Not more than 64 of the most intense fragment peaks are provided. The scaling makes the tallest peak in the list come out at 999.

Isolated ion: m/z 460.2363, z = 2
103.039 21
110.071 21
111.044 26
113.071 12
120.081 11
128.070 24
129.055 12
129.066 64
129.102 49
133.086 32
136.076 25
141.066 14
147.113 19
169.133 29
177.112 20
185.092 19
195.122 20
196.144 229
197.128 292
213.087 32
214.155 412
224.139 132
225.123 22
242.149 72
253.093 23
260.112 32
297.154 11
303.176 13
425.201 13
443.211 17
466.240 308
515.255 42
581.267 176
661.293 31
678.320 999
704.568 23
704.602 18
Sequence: QLPDGARY 0.90
PTMs: none; Molecular formula: C40H62N12O13; Monoisotopic mass: 918.4559 Da; Matched intensity: 69%; Bond coverage: 3 of 7; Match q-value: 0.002; From protein: Sll0051 protein (sll0051, Q55162); Residues: 152-159; Organism: Synechocystis sp.; Precursor neutral mass: 918.458 Da; Stretches of unproven order: Q1-L2, G5-Y8
Fragment ions: 678.320 y6 | 214.155 a2 | 466.240 y4 | 581.267 y5 | 224.139 b2-H2O | 242.149 b2 | 129.066 internal GA | 213.087 internal PD | 661.293 y6-NH3 | 136.076 imm. Y | 225.123 b2-NH3 | 185.092 internal PD-CO

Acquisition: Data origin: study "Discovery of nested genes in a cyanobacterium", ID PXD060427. The origin of the sample is Synechocystis sp. PCC 6803. High-density culture, rhamnose induction 24 h, bead lysis, DDM solubilisation, anti-FLAG M2 co-IP, FLAG peptide elution; Lys-C/trypsin digestion, StageTip cleanup; EASY-nLC 1200 C18 36 min gradient, Q Exactive HF DDA top7 HCD. Sample conditions: strain: PCC 6803 wild type; material: cells; genotype: wild type carrying rhamnose-inducible FLAG-tagged protein plasmid; medium: CD medium, high-density cultivation; time: 24 h after rhamnose induction; extract: anti-FLAG co-immunoprecipitation eluate. Protease: trypsin. These spectra were measured on Q Exactive HF. Fragments with a clear isotope pattern were recalculated as singly charged ions.